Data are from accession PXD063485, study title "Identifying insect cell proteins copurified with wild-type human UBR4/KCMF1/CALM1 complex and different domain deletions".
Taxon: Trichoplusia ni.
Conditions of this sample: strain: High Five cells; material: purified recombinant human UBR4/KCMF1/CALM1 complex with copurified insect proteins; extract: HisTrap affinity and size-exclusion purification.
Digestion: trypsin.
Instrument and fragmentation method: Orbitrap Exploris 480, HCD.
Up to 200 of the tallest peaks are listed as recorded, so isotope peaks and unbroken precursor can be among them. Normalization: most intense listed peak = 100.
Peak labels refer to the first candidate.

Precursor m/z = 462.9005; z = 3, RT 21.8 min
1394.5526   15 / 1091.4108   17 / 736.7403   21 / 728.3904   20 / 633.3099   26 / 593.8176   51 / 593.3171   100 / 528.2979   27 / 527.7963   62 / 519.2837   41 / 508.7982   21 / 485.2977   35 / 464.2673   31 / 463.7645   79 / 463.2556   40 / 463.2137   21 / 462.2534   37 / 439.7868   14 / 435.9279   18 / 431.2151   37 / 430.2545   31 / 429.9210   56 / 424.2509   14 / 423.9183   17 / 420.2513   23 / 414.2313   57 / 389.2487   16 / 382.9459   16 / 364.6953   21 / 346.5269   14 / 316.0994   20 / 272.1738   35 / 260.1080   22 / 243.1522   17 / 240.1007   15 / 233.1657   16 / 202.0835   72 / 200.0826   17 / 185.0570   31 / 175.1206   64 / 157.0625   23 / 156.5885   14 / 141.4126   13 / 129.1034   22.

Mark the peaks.
175.1206 y1, 485.2977 y4, 243.1522 y4²⁺, 728.3904 y6, 364.6953 y6²⁺, 414.2313 y7²⁺, 527.7963 y9²⁺, 593.3171 y10²⁺, 202.0835 b2, 519.2837 y9-NH3²⁺, 185.0570 b2-NH3, 316.0994 b3-NH3, 260.1080 int. MQ, 528.2979 y9²⁺+i, 593.8176 y10²⁺+i

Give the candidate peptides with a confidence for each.
SNMQVVNEPGRR
Confidence in the match: 0.99

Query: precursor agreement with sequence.
Expected m/z 462.9017; deviation -2.7 ppm.

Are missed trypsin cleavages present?
Cleavage did not occur after R11; the total is 1.

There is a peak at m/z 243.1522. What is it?
Ion: y4²⁺. m/z: 243.1522. Corresponds to the last 4 residues (PGRR), charge 2+.

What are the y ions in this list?
y1, y4, y6, y7, y9 and y10.